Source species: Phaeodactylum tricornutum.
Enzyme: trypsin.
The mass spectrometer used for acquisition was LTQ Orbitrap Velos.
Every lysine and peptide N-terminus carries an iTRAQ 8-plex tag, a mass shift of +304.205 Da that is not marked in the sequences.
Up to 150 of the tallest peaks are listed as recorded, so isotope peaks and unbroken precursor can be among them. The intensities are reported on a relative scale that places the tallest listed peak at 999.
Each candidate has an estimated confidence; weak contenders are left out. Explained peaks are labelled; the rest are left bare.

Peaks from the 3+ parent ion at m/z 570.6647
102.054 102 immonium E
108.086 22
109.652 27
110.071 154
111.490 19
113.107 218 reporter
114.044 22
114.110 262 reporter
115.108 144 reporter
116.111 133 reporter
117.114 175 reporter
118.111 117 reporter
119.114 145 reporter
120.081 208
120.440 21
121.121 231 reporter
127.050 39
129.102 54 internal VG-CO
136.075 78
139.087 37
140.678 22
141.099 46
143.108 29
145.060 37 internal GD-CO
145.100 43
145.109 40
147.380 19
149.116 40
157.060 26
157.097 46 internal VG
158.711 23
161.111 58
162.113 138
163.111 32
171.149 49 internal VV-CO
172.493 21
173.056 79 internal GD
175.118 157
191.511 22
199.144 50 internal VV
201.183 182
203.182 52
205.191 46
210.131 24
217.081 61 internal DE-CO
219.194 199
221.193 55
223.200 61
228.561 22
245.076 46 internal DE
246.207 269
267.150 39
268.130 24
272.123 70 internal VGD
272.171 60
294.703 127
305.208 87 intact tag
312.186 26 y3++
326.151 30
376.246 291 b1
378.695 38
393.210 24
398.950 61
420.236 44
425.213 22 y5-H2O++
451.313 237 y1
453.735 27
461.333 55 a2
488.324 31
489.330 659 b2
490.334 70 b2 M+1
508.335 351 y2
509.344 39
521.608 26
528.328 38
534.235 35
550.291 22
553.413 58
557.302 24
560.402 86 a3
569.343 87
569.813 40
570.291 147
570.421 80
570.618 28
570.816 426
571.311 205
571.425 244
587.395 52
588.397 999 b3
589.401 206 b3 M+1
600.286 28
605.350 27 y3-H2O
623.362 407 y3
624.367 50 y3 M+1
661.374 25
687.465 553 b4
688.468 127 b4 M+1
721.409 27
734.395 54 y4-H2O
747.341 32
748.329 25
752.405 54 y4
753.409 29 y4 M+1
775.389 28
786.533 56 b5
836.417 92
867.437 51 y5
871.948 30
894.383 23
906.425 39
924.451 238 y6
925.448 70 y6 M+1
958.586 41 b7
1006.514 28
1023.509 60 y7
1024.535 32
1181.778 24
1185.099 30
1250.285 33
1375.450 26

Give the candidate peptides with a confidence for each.
- AIVVVGDEN(deam)GK, probability 99%

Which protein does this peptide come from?
Small ribosomal subunit protein uS5c (rps5, A0T0J5), residues 50 to 60.

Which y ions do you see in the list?
y1, y2, y3, y4, y5, y6 and y7.

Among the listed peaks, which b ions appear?
b1, b2, b3, b4, b5 and b7.

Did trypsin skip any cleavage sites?
Missed cleavages: none.